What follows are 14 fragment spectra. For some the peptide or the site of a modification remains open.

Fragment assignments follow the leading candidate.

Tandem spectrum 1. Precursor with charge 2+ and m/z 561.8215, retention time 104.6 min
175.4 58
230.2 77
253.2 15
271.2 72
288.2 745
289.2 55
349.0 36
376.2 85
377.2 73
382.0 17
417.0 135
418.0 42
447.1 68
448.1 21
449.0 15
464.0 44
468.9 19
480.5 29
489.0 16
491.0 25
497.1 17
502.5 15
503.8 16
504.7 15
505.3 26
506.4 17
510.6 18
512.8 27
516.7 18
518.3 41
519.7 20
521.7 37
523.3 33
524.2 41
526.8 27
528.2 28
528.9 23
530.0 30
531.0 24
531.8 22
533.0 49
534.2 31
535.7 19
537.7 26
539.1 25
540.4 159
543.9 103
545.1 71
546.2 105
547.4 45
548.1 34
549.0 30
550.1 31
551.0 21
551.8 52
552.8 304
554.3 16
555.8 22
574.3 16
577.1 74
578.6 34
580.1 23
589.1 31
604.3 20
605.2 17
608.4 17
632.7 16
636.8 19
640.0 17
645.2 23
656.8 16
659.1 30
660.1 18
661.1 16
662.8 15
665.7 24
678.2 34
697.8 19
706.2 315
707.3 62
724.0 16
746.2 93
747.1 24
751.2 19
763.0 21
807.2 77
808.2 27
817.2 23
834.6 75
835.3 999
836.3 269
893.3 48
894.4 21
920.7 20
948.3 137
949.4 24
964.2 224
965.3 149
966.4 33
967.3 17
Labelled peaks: {"y2 +LR": 288.2, "y3 +E": 417.0, "y4 +E": 546.2, "y5 +L": 659.1, "y6 +S": 746.2, "b2 +[+229.1629]-FS": 464.0, "b3 +L": 577.1, "b4 +E": 706.2, "b5 +E": 835.3, "b6 +L": 948.3, "y4-H2O": 528.2, "b5-H2O": 817.2, "a1": 349.0, "parent-H2O^2+": 552.8, "y3 13C": 418.0, "y4 13C": 547.4, "b4 13C": 707.3, "y6 13C": 747.1, "b5 13C": 836.3, "b6 13C": 949.4}
Best hit: [+229.1629]-FSLEELR, probability 0.98
Matched intensity: 55%; Backbone bonds with an ion: 6 of 6; Protein: Large ribosomal subunit protein eL13 (RPL13, P26373); Order not shown by the fragments: none

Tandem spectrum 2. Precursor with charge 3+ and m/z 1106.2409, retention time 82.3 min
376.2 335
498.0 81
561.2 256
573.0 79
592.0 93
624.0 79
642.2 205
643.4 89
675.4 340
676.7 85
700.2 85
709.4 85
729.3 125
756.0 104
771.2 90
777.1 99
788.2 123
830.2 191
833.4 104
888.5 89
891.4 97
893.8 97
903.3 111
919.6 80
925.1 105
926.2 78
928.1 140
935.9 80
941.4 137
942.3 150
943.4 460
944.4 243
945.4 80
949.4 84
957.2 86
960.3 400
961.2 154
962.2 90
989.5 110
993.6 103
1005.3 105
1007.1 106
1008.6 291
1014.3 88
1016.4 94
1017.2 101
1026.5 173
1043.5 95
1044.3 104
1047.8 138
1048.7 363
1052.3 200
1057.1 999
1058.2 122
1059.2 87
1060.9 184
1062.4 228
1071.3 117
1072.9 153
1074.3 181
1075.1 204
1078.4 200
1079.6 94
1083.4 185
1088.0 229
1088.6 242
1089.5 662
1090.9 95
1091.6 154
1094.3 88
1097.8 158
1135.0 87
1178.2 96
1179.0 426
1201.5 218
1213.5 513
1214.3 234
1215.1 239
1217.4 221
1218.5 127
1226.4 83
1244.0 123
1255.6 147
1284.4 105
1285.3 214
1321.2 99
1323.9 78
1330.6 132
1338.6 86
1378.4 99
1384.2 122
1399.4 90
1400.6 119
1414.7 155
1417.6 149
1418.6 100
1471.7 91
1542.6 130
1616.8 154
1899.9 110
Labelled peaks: {"y1 +K[+229.1629]": 376.2, "y3 +GQ": 561.2, "y4 +N": 675.4, "y5 +L": 788.2, "y6 +D": 903.3, "y7 +G": 960.3, "y8 +E": 1089.5, "y9 +Q": 1217.4, "y10 +L": 1330.6, "y11 +S": 1417.6, "y11^2+": 709.4, "y16^2+": 1016.4, "y17^2+ +A": 1052.3, "y21^2+": 1244.0, "b4": 642.2, "b5 +S": 729.3, "b7 +TI": 943.4, "b10 +NGV": 1213.5, "b17^2+": 993.6, "b20^2+ +LQE": 1179.0, "b23^2+ +GDL": 1321.2, "b24^2+ +N": 1378.4, "y8-H2O": 1071.3, "y11-NH3": 1400.6, "b13^2+ or y5-NH3": 771.2, "b6 or y13^2+": 830.2, "b4 13C": 643.4, "b7 13C": 944.4, "y7 13C": 961.2, "y9 13C": 1218.5, "y11 13C": 1418.6}
Best hit: [+229.1629]-NGQLSTINGVAEQDELSLQEGDLNGQK[+229.1629] with an M+1 precursor, probability 0.55 or [+229.1629]-NGQLSTIN[+0.9840]GVAEQDELSLQEGDLNGQK[+229.1629], probability 0.40
Protein: A-kinase anchor protein 12 (AKAP12, Q02952)

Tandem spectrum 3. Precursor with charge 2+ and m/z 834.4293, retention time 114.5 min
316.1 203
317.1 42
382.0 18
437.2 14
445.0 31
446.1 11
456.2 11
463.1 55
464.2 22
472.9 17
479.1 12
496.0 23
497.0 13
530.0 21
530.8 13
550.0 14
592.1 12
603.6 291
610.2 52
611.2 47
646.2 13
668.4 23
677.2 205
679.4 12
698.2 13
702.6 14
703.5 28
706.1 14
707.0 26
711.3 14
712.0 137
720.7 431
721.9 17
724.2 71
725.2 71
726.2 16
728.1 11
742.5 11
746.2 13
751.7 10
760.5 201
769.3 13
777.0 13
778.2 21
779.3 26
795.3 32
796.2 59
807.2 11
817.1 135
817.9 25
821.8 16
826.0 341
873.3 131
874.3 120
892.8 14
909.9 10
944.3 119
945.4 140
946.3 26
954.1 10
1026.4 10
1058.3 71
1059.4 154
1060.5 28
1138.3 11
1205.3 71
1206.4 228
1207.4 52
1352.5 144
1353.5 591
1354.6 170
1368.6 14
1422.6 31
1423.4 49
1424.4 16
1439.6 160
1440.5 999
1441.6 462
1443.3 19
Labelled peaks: {"y3 +SPL": 316.1, "y4 +F": 463.1, "y5 +F": 610.2, "y6 +N": 724.2, "y7 +A": 795.3, "b5": 760.5, "b6 +I": 873.3, "b7 +A": 944.3, "b8 +N": 1058.3, "b9 +F": 1205.3, "b10 +F": 1352.5, "b11 +S": 1439.6, "y4-H2O": 445.0, "y7-NH3": 778.2, "b11-NH3": 1422.6, "y4-H2O 13C": 446.1, "y4 13C": 464.2}
Best hit: [+229.1629]-ATENDIANFFSPL, probability 0.99
Matched intensity: 21%; Backbone bonds with an ion: 7 of 12; Protein: Heterogeneous nuclear ribonucleoprotein H3 (HNRNPH3, P31942); Order not shown by the fragments: A1-D5, P12-L13

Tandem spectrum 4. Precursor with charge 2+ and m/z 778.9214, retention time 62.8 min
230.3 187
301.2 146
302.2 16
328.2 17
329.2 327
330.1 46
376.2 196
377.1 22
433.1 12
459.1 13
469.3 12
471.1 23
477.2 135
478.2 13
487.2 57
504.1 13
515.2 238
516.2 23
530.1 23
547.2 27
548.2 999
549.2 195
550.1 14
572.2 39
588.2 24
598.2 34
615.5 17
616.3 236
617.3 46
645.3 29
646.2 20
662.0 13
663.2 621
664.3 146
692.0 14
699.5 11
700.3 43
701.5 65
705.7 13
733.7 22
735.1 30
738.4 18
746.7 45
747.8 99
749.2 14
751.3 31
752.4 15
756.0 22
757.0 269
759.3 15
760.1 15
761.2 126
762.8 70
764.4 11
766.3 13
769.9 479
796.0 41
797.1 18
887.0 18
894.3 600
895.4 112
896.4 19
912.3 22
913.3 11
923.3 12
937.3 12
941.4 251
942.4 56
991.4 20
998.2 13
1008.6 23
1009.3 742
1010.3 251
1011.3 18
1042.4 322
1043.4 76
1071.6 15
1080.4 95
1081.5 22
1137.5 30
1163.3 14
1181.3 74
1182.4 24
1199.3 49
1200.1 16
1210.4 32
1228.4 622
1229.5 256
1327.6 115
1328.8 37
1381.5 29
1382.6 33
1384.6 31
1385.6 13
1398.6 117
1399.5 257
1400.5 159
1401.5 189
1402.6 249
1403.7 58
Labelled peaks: {"y1 +K[+229.1629]": 376.2, "y2 +T": 477.2, "y3 +A": 548.2, "y4 +D": 663.2, "y6 +YD": 941.4, "y6^2+": 471.1, "y7 +T": 1042.4, "y8 +W": 1228.4, "b1 +[+229.1629]-V": 329.2, "b2 +W": 515.2, "b3 +T": 616.3, "b5 +YD": 894.3, "b6 +D": 1009.3, "b7 +A": 1080.4, "b8 +T": 1181.3, "y3-H2O": 530.1, "y4-H2O": 645.3, "b3-H2O": 598.2, "a1": 301.2, "a2": 487.2, "a3": 588.2, "a4": 751.3, "y5-NH3 or b4-H2O": 761.2, "parent-H2O^2+": 769.9, "y1 13C": 377.1, "y2 13C": 478.2, "b2 13C": 516.2, "y3 13C": 549.2, "b3 13C": 617.3, "y4 13C": 664.3, "b5 13C": 895.4, "y6 13C": 942.4, "b6 13C": 1010.3, "y7 13C": 1043.4, "b7 13C": 1081.5, "b8 13C": 1182.4, "y8 13C": 1229.5}
Best hit: [+229.1629]-VWTYDDATK[+229.1629], probability 0.99
Matched intensity: 72%; Backbone bonds with an ion: 7 of 8; Protein: Immunoglobulin G-binding protein G (spg, P06654); Order not shown by the fragments: Y4-D5

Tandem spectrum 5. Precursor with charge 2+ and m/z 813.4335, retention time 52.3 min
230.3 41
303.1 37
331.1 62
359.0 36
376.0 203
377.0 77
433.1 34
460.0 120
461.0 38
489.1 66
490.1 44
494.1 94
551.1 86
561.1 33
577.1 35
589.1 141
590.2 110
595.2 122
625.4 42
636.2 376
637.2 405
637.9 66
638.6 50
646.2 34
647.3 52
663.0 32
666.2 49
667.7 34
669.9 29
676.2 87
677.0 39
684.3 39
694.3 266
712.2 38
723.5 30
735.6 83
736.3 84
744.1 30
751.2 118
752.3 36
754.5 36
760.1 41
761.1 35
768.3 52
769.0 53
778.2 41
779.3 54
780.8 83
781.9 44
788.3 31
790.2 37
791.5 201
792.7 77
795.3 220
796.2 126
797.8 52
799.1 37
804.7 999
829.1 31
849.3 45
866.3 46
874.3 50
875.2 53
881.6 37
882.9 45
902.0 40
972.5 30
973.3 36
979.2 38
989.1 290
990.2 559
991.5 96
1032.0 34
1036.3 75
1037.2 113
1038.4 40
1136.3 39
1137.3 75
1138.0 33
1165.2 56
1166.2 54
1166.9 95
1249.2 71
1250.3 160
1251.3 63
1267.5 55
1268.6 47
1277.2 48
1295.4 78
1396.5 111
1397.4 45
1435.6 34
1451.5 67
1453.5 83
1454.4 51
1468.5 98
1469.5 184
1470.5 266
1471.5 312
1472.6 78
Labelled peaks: {"y1 +K[+229.1629]": 376.0, "y2 +L": 489.1, "y3 +F": 636.2, "y4 +D": 751.2, "y5^2+ +N": 433.1, "y7 +GN": 1036.3, "b1 +[+229.1629]-T": 331.1, "b2 +E": 460.0, "b3 +E": 589.1, "b4 +G": 646.2, "b5 +N": 760.1, "b6 +N": 874.3, "b7 +D": 989.1, "b8 +F": 1136.3, "y1-NH3": 359.0, "a1": 303.1, "a3": 561.1, "parent-NH3^2+": 804.7, "b2 13C": 461.0, "y4 13C": 752.3}
Best hit: [+229.1629]-TEEGNNDFLK[+229.1629] with an M+1 precursor, probability 0.95
Matched intensity: 30%; Backbone bonds with an ion: 9 of 9; Protein: Son of sevenless homolog 2 (SOS2, Q07890); Order not shown by the fragments: none

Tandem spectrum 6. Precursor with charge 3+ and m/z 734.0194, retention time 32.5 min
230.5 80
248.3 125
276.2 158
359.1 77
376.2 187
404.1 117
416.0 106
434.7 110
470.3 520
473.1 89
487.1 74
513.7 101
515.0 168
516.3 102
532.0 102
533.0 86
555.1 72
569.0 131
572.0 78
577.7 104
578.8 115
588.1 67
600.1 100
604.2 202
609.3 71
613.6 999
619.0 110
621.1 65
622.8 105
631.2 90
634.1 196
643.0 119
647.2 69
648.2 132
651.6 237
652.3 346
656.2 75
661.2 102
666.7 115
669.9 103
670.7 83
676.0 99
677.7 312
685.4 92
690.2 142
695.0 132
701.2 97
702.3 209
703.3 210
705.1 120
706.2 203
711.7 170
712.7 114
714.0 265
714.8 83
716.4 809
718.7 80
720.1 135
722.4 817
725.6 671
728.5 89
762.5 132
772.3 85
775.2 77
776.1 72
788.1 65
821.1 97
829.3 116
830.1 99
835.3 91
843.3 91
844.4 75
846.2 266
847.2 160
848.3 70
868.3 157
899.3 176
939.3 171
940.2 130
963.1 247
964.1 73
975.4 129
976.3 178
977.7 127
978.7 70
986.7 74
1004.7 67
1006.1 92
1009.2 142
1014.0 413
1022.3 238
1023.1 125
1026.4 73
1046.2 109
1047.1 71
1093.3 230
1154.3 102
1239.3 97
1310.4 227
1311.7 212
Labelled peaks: {"y2 +TR": 276.2, "y3 +Q": 404.1, "y7": 846.2, "y8 +E": 975.4, "y10^2+ +QA": 588.1, "y12^2+ +AS": 666.7, "b6": 868.3, "b7 +A": 939.3, "b7^2+": 470.3, "b8 +S": 1026.4, "b9^2+ +Q": 577.7, "b10^2+ +A": 613.6, "b11^2+ +E": 677.7, "b16^2+": 963.1, "b17-H2O^2+": 1004.7, "y7 13C": 847.2, "b7 13C": 940.2}
Best hit: [+229.1629]-D[-18.0106]AQDVQASQAEADQQQTR, probability 0.50 or [+229.1629]-DAQD[-18.0106]VQASQAEADQQQTR, probability 0.30 or other, probability 0.20
Protein: Ribosome-binding protein 1 (RRBP1, Q9P2E9)

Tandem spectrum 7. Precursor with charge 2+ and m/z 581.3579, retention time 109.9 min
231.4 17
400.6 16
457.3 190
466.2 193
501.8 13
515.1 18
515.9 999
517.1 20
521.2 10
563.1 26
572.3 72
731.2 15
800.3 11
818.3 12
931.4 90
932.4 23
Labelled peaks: {"b2 +[+229.1629]-QY": 521.2, "b4 +PI": 731.2, "b5 +S": 818.3, "b6 +L": 931.4, "b5-H2O": 800.3, "parent-H2O^2+": 572.3, "b6 13C": 932.4}
Best hit: [+229.1629]-QYPISLVL, probability 0.90
Matched intensity: 14%; Backbone bonds with an ion: 4 of 7; Order not shown by the fragments: Q1-Y2, P3-I4, V7-L8

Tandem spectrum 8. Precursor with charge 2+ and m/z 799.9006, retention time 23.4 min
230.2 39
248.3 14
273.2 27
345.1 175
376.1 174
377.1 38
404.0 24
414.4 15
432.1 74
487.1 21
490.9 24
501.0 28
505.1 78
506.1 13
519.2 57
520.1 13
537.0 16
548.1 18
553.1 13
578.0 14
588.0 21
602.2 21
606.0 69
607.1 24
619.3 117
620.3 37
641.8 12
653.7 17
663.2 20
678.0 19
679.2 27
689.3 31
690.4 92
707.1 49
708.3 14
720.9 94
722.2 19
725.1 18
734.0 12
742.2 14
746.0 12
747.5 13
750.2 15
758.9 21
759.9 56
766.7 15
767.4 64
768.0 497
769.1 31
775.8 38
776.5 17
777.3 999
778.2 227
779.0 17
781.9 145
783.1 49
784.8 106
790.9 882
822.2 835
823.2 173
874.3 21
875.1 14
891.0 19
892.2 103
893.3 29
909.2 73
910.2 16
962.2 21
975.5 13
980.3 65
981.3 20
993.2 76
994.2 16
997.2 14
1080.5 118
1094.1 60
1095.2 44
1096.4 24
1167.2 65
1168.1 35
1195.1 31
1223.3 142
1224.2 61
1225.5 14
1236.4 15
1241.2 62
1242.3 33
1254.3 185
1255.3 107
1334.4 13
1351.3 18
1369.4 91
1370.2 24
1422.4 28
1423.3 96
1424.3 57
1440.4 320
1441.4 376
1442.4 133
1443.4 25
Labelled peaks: {"y1 +K[+229.1629]": 376.1, "y2 +E": 505.1, "y3 +N": 619.3, "y4 +A": 690.4, "y5 +S": 777.3, "y6 +D": 892.2, "y7 +T": 993.2, "y8 +S": 1080.5, "y10 +SS": 1254.3, "b1 +[+229.1629]-D": 345.1, "b2 +S": 432.1, "b3 +S": 519.2, "b4 +S": 606.0, "b5 +T": 707.1, "b6 +D": 822.2, "b7 +S": 909.2, "b8 +A": 980.3, "b10 +NE": 1223.3, "y2-H2O": 487.1, "y3-NH3": 602.2, "y6-H2O": 874.3, "b4-H2O": 588.0, "b5-H2O": 689.3, "b8-H2O": 962.2, "a2": 404.0, "a5": 679.2, "parent-H2O^2+": 790.9, "y1 13C": 377.1, "y2 13C": 506.1, "b3 13C": 520.1, "b4 13C": 607.1, "y3 13C": 620.3, "b5 13C": 708.3, "y5 13C": 778.2, "b6 13C": 823.2, "y6-H2O 13C": 875.1, "y6 13C": 893.3, "b7 13C": 910.2, "b8 13C": 981.3, "y7 13C": 994.2, "b10 13C": 1224.2, "y10 13C": 1255.3}
Best hit: [+229.1629]-DSSSTDSANEK[+229.1629], probability 0.99
Matched intensity: 63%; Backbone bonds with an ion: 10 of 10; Protein: SPATS2-like protein (SPATS2L, Q9NUQ6); Order not shown by the fragments: none

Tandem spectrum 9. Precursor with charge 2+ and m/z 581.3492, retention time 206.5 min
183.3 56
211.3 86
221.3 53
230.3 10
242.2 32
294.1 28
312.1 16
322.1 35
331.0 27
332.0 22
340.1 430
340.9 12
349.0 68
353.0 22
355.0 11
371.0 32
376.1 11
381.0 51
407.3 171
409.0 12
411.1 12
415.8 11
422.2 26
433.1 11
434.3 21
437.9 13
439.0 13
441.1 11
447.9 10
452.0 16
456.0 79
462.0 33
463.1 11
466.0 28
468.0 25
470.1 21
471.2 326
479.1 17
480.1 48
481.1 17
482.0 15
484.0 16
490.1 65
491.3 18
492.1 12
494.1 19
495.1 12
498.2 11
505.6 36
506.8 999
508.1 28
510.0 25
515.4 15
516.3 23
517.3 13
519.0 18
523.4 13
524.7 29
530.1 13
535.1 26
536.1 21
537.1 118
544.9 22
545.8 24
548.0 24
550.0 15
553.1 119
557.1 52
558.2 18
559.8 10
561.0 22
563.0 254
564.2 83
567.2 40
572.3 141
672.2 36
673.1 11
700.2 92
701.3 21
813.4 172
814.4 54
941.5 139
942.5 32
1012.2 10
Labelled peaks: {"y3 +QAM": 349.0, "y6 +PLI": 672.2, "b2 +[+229.1629]-LF": 490.1, "b4 +PL": 700.2, "b5 +I": 813.4, "b6 +Q": 941.5, "y3-H2O": 331.0, "y5-H2O": 557.1, "parent-H2O^2+": 572.3, "b2 13C": 491.3, "y6 13C": 673.1, "b4 13C": 701.3, "b5 13C": 814.4, "b6 13C": 942.5}
Best hit: [+229.1629]-LFPLIQAM, probability 0.70 or other, probability 0.30

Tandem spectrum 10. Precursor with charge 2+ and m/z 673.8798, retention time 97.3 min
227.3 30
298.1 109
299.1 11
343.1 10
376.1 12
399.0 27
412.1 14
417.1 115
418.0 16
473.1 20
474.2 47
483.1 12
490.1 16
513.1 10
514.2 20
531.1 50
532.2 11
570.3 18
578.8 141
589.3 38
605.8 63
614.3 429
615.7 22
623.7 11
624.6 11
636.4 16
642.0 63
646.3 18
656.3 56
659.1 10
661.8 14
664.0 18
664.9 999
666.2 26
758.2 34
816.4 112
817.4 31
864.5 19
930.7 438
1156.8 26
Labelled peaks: {"y4": 417.1, "y5 +N": 531.1, "y8 +GGL": 758.2, "b1 +[+229.1629]-I": 343.1, "b3 +FV": 589.3, "b4 +G": 646.3, "b6 +GL": 816.4, "y4-H2O": 399.0, "y5-H2O": 513.1, "b2-NH3": 473.1, "parent-H2O^2+": 664.9, "y4 13C": 418.0, "y5 13C": 532.2, "b6 13C": 817.4}
Best hit: [+229.1629]-IFVGGLNPEAT, probability 0.99
Matched intensity: 47%; Backbone bonds with an ion: 5 of 10; Order not shown by the fragments: F2-V3, G5-L6, P8-T11

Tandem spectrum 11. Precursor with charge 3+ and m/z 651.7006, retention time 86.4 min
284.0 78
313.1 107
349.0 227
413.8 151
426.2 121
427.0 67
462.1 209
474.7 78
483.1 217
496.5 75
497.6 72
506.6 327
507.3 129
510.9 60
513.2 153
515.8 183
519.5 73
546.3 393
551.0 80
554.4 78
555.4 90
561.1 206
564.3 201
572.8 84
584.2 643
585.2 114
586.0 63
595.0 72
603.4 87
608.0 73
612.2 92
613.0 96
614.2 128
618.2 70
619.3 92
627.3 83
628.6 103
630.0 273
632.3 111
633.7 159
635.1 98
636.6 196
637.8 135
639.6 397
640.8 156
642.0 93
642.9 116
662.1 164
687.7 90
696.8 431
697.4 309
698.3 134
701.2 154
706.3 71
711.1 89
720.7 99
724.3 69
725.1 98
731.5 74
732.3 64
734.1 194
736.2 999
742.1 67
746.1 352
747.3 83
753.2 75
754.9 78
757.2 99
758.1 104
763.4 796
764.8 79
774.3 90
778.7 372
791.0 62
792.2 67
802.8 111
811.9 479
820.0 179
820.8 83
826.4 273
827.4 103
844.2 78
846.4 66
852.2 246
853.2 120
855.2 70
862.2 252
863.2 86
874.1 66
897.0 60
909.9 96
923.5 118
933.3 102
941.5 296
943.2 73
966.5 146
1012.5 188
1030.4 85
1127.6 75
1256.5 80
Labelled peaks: {"y3 +SSR": 349.0, "y4 +I": 462.1, "y5 +V": 561.1, "y7 +VS": 747.3, "y8 +D": 862.2, "y9 +A": 933.3, "y10 +P": 1030.4, "y10^2+": 515.8, "y11^2+ +N[-17.0265]": 564.3, "y12 +E": 1256.5, "y12^2+": 628.6, "y14^2+ +AI": 720.7, "b3 +[+229.1629]-AIV": 513.2, "b4 +A": 584.2, "b6 +IE": 826.4, "b9^2+ +N[-17.0265]PA": 546.3, "b12^2+ +DVS": 696.8, "b13^2+ +V": 746.1, "b14^2+ +I": 802.8, "b15^2+ +S": 846.4, "y10-H2O^2+": 506.6, "b12-H2O^2+": 687.7, "b4 13C": 585.2, "b6 13C": 827.4, "y8 13C": 863.2}
Best hit: [+229.1629]-AIVAIEN[-17.0265]PADVSVISSR, probability 0.75 or other, probability 0.25

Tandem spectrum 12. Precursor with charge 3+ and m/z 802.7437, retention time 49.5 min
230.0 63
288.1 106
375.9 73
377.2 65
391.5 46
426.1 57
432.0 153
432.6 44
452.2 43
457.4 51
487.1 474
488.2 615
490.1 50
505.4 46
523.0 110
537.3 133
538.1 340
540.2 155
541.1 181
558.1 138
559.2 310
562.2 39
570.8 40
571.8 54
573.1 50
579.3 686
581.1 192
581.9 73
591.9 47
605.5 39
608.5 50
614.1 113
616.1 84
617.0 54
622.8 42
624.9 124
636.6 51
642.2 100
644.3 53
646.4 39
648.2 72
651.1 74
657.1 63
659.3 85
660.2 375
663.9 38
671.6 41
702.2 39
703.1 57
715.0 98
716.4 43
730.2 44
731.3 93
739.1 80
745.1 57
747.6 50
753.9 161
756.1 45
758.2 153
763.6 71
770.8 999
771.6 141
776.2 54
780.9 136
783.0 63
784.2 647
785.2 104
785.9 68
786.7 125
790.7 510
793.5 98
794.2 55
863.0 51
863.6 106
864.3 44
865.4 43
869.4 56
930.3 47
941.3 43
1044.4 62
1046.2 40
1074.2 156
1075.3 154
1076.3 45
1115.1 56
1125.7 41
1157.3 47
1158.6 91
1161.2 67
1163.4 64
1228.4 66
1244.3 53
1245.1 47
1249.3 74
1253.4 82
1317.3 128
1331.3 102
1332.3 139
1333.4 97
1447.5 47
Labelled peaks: {"y5": 863.6, "y7^2+ +PN": 538.1, "y9^2+ +SS": 624.9, "b8^2+": 523.0, "b9^2+ +L": 579.3, "b10^2+ +S": 622.8, "b12^2+ +SP": 715.0, "b10-H2O^2+": 614.1, "a3": 487.1}
Best hit: [+229.1629]-NGNTNSLNLSSPNPM[+15.9949]ENK[+229.1629] with an M+1 precursor, probability 0.99
Matched intensity: 18%; Backbone bonds with an ion: 6 of 17; Protein: Trinucleotide repeat-containing gene 6B protein (TNRC6B, Q9UPQ9); Order not shown by the fragments: N1-N8, P14-K18

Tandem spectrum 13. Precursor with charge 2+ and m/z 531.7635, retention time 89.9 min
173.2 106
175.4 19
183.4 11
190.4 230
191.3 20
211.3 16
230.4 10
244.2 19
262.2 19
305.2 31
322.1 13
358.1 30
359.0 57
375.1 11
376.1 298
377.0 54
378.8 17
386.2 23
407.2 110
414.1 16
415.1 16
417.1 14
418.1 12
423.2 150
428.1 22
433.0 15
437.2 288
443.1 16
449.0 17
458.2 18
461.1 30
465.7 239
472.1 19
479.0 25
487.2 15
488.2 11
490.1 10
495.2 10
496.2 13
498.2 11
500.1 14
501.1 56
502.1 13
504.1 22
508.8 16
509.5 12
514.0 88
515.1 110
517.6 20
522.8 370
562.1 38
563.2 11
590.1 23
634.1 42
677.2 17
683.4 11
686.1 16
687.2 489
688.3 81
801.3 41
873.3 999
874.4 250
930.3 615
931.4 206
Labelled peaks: {"y3 +WGN": 376.1, "y4 +W": 562.1, "b2 +[+229.1629]-GV": 386.2, "b3 +D": 501.1, "b4 +W": 687.2, "b5 +W": 873.3, "b6 +G": 930.3, "y3-NH3": 359.0, "parent-H2O^2+": 522.8, "y3 13C": 377.0, "b3 13C": 502.1, "y4 13C": 563.2, "b4 13C": 688.3, "b5 13C": 874.4, "b6 13C": 931.4}
Best hit: [+229.1629]-GVDWWGN, probability 0.98
Matched intensity: 63%; Backbone bonds with an ion: 5 of 6; Order not shown by the fragments: G1-V2

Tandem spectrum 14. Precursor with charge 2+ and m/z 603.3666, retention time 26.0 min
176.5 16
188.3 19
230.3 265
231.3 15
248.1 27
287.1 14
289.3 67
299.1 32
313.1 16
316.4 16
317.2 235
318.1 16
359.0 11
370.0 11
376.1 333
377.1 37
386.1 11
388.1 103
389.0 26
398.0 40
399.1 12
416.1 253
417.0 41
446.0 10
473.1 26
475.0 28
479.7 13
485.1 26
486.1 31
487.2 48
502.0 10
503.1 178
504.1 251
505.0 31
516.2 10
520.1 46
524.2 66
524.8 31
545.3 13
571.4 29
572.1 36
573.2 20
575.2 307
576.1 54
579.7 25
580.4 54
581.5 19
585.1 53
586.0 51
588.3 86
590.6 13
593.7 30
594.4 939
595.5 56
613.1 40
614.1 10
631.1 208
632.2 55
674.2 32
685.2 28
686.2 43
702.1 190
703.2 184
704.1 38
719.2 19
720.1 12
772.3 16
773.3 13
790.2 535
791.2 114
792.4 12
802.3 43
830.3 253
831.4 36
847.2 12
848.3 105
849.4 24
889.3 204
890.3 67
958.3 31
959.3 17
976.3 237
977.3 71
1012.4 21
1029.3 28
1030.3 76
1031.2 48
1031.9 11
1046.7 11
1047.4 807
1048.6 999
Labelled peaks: {"y1 +K[+229.1629]": 376.1, "y2 +Q": 504.1, "y3 +A": 575.2, "y4 +Q": 703.2, "y5 +S": 790.2, "y6 +V": 889.3, "b1 +[+229.1629]-S": 317.2, "b2 +V": 416.1, "b3 +S": 503.1, "b4 +Q": 631.1, "b5 +A": 702.1, "b6 +Q": 830.3, "y2-NH3": 487.2, "y4-NH3": 686.2, "b2-H2O": 398.0, "b3-H2O": 485.1, "b4-H2O": 613.1, "a2": 388.1, "a3": 475.0, "a5": 674.2, "a6": 802.3, "parent-H2O^2+": 594.4, "y1 13C": 377.1, "b2-H2O 13C": 399.1, "b2 13C": 417.0, "y2 13C": 505.0, "y3 13C": 576.1, "b4 13C": 632.2, "y4 13C": 704.1, "y5 13C": 791.2, "b6 13C": 831.4, "y6 13C": 890.3}
Best hit: [+229.1629]-SVSQAQK[+229.1629], probability 0.99
Matched intensity: 56%; Backbone bonds with an ion: 6 of 6; Protein: Large ribosomal subunit protein uL6 (RPL9, P32969); Order not shown by the fragments: none

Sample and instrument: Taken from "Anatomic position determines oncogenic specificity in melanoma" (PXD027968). The sample was taken from Homo sapiens. Experimental condition: strain: WM3918; material: melanoma cells; genotype: CRKL overexpression; extract: anti-V5 immunoprecipitation; multiplexed groups: V5-tagged CRKL bait (6 replicates) and untagged CRKL control (5 replicates). Proteolytic enzyme: trypsin. Tandem mass spectra were obtained on Orbitrap Fusion Lumos by means of CID fragmentation. Expect fragment mass errors of up to 0.5 m/z.